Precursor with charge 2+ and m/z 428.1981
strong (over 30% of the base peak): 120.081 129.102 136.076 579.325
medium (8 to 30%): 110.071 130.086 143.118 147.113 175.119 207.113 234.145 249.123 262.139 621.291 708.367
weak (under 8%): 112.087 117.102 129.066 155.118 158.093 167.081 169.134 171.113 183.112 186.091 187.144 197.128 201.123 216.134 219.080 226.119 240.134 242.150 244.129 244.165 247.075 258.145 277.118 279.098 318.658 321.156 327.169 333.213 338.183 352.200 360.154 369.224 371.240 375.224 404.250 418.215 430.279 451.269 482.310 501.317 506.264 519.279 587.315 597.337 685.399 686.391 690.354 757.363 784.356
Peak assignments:
imm Y	136.076
y1-H2O	129.102
a2	207.113
y1	147.113
y2	262.139
y5	621.291
y1-NH3	130.086
y3	375.224
y4	506.264
y6	784.356
y2-H2O	244.129
Assignment: AYDMLDK, probability 0.99
Modifications: none; Formula: C37H58N8O13S; Share of listed intensity explained: 31%; Cleavages seen: 6 of 6; Protein: HEAT repeat-containing protein 1 (Heatr1, G3X9B1); Location: 1583-1589; Taxon: Mus musculus; Measured neutral mass: 854.382 Da; Residues the ladder does not order: none

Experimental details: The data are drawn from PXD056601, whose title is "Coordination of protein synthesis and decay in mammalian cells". Species of origin: Mus musculus. Protease used: trypsin. Spectra from Orbitrap Exploris 480, fragmentation method HCD.